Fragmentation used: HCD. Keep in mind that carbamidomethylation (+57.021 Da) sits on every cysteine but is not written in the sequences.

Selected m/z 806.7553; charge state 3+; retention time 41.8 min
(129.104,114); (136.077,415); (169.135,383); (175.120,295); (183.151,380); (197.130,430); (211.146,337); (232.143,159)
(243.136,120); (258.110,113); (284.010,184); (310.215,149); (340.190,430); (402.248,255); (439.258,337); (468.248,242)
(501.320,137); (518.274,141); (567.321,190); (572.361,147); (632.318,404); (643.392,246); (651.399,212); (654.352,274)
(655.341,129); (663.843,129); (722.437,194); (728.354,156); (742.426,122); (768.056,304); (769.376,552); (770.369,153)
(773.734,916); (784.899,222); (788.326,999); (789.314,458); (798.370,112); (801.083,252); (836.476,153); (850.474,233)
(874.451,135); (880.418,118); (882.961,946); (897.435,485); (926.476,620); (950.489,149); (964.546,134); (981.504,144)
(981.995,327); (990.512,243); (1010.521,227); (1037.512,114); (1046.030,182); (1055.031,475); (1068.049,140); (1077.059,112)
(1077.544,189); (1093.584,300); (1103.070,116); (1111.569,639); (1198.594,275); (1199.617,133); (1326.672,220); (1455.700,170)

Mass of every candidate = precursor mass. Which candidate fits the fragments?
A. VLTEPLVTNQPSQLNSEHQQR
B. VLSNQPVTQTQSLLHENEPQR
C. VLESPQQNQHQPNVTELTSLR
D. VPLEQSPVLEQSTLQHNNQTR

The answer is D. Compare the matched b and y ions: 1 for A, 1 for B, 3 for C and 22 for D.

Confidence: 99%
Peak annotations: 169.135 (a2+) | 175.120 (y1+) | 183.151 (int PL-CO) | 197.130 (b2+) | 211.146 (int PL) | 243.136 (int LE) | 258.110 (int EQ) | 310.215 (b3+) | 340.190 (int PLE) | 439.258 (b4+) | 468.248 (int PLEQ) | 518.274 (y4+) | 567.321 (b5+) | 632.318 (y5+) | 654.352 (b6+) | 728.354 (y12++) | 769.376 (y6+) | 773.734 (y20+++) | 784.899 (y13++) | 801.083 (p-NH3+++) | 850.474 (b8+) | 874.451 (y15-NH3++) | 880.418 (y7-NH3+) | 882.961 (y15++) | 897.435 (y7+) | 926.476 (y16++) | 981.504 (y17-H2O++) | 981.995 (y17-NH3++) | 990.512 (y17++) | 1010.521 (y8+) | 1046.030 (y18-H2O++) | 1055.031 (y18++) | 1111.569 (y9+) | 1198.594 (y10+) | 1326.672 (y11+) | 1455.700 (y12+)